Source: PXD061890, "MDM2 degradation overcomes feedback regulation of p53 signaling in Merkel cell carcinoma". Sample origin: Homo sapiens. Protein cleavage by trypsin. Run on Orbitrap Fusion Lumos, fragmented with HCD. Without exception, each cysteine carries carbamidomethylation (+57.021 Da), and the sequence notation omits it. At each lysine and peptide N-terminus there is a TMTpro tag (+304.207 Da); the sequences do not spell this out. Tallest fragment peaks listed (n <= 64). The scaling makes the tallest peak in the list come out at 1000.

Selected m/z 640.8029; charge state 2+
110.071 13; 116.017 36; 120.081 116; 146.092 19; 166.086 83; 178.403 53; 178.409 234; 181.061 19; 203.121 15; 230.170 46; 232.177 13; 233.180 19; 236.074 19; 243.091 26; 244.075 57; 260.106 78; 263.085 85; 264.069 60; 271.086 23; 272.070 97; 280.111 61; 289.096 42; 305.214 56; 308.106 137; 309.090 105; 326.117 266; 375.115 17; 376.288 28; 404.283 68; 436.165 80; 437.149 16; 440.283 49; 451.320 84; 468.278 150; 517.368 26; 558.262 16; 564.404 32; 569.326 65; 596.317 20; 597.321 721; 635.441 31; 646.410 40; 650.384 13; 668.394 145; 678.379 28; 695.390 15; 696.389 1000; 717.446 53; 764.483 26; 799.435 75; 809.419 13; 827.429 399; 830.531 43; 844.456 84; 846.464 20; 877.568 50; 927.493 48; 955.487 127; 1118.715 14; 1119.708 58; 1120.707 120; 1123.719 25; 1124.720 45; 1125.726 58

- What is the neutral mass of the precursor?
  From (m/z − 1.00728) × 2 we get 1279.591 Da.

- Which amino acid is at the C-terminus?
  Residue: phenylalanine (F).

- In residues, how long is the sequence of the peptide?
  It has 7 residues.

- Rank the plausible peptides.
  {"YEVMQCF": 0.99}

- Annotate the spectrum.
  696.389	b3
597.321	b2
827.429	b4
326.117	y2
468.278	b1
668.394	a3
308.106	y2-H2O
955.487	b5
120.081	imm(F)
166.086	y1
436.165	y3-H2O
260.106	internal MQ
799.435	a4
569.326	a2
305.214	intact tag
440.283	a1
927.493	a5
289.096	internal QC
678.379	b3-H2O
437.149	y3-NH3
809.419	b4-H2O

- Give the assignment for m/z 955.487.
  The peak at m/z 955.487 is b5: the first 5 residues (YEVMQ), charge 1+.